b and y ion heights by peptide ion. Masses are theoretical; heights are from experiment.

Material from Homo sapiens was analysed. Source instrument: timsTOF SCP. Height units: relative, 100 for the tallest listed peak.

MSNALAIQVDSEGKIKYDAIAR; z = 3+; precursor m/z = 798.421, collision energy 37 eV
(333.123 73) = b3
(404.160 55) = b4
(430.277 33) = y4
(475.277 62) = y8(2+)
(517.244 100) = b5
(539.324 60) = y9(2+)
(545.304 42) = y5
(567.835 47) = y10(2+)
(588.281 40) = b6
(675.872 26) = y12(2+)
(701.365 83) = b7
(708.367 47) = y6
(733.386 6) = y13(2+)
(782.920 56) = y14(2+)
(836.462 38) = y7
(846.949 44) = y15(2+)
(903.491 40) = y16(2+)
(928.492 24) = b9
(939.010 97) = y17(2+)
(949.547 34) = y8
(982.493 14) = b18(2+)
(995.552 37) = y18(2+)
(1018.012 17) = b19(2+)
(1031.071 28) = y19(2+)
(1088.092 36) = y20(2+)
(1130.551 27) = b11
(1131.608 21) = y21(2+)
(1134.663 15) = y10
(1465.765 29) = y13

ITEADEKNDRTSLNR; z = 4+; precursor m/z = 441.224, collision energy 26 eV
(289.162 89) = y2
(373.717 76) = y6(2+)
(415.219 46) = b4
(431.230 88) = y7(2+)
(451.217 59) = b8(2+)
(488.252 9) = y8(2+)
(552.299 65) = y9(2+)
(590.326 47) = y5
(616.821 100) = y10(2+)
(674.334 81) = y11(2+)
(709.853 60) = y12(2+)
(774.374 30) = y13(2+)

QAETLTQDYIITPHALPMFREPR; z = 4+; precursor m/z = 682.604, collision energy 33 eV
(272.172 27) = y2
(430.193 55) = b4
(543.277 100) = b5
(558.803 55) = y9(2+)
(627.332 48) = y10(2+)
(644.325 59) = b6
(675.859 83) = y11(2+)
(726.382 47) = y12(2+)
(782.924 58) = y13(2+)
(839.466 8) = y14(2+)
(920.998 31) = y15(2+)
(932.477 18) = y7
(978.512 63) = y16(2+)
(1045.561 41) = y8
(1050.474 8) = b9
(1116.598 37) = y9

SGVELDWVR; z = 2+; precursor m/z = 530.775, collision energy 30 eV
(274.187 44) = y2
(373.172 44) = b4
(460.267 43) = y3
(486.256 53) = b5
(575.294 100) = y4
(688.378 70) = y5
(817.420 49) = y6
(916.489 43) = y7
(973.510 46) = y8

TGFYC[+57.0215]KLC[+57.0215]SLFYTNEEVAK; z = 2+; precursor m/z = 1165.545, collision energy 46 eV
(306.145 17) = b3
(446.261 85) = y4
(469.208 64) = b4
(575.304 100) = y5
(629.239 87) = b5
(689.346 81) = y6
(757.334 87) = b6
(790.394 100) = y7

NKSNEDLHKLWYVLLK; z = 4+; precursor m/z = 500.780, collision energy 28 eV
(260.197 94) = y2
(373.281 55) = y3
(444.220 51) = b4
(472.349 87) = y4
(531.839 94) = y8(2+)
(600.369 82) = y9(2+)
(635.413 25) = y5
(688.290 69) = b6
(934.576 100) = y7
(938.433 32) = b8

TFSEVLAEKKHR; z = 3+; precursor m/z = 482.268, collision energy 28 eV
(249.123 74) = b2
(312.178 37) = y2
(336.155 54) = b3
(384.727 88) = y6(2+)
(440.273 100) = y3
(441.269 56) = y7(2+)
(465.198 22) = b4
(490.804 72) = y8(2+)
(555.325 72) = y9(2+)
(568.368 89) = y4
(598.841 71) = y10(2+)
(672.375 54) = y11(2+)
(697.410 76) = y5
(768.448 73) = y6
(881.532 41) = y7
(980.600 48) = y8
(1109.643 17) = y9